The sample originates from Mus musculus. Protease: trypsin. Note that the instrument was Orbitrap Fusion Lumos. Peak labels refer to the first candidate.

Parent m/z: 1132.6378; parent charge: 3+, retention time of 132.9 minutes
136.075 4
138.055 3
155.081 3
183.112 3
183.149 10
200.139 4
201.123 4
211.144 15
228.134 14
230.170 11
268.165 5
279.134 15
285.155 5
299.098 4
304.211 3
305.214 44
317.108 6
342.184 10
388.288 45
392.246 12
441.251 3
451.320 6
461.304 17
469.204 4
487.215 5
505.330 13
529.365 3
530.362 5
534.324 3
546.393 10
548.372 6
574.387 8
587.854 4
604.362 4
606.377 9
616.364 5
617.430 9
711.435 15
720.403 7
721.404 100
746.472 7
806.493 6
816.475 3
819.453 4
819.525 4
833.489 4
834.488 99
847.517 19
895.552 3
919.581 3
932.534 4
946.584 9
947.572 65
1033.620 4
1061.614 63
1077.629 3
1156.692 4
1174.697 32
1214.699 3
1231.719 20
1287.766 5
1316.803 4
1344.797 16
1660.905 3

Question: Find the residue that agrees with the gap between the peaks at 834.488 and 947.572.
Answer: The residue mass of leucine or isoleucine (L/I) is 113.084, which matches the gap of 113.084.

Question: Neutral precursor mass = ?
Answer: The expression (m/z − 1.00728) × 3 evaluates to 3394.892 Da.

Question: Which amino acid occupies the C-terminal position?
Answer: Tyrosine [Y].

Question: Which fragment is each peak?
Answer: b4 (721.40) | b5 (834.49) | b6 (947.57) | b7 (1061.61) | whole tag (305.21) | b8 (1174.70) | b9 (1231.72) | b10 (1344.80) | y2 (279.13) | int(PL) (211.14) | y3 (711.44) | int(IN) (228.13) | b2 (505.33) | b1 (392.25) | int(PL-CO) (183.15) | int(PLM) (342.18) | int(LK(+304.21)) (546.39) | b3 (606.38) | int(ALK(+304.21)) (617.43) | int(EALK(+304.21)) (746.47) | a5 (806.49) | int(GGSD) (317.11) | int(LGP) (268.17) | int(NIG) (285.16) | int(K(+304.21)P) (530.36) | a7 (1033.62) | imm. Y (136.08) | b8-H2O (1156.69) | int(VT) (201.12) | int(IN-CO) (200.14) | a10 (1316.80) | int(VT-H2O) (183.11) | int(GP) (155.08) | b9-NH3 (1214.70) | b14 (1660.91) | y5 (895.55) | b5-H2O (816.48) | a6 (919.58) | int(PLMV) (441.25)

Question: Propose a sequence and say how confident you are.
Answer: (+304.21)-SITDIINIGIGGSDLGPLMVTEALK(+304.21)PY
Assignment confidence: confident, 99%
Close rivals: none

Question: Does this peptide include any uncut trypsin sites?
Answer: Zero.

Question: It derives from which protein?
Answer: Glucose-6-phosphate isomerase (Gpi, P06745), residues 148 to 174 (not unique: other genes encoding it, 1).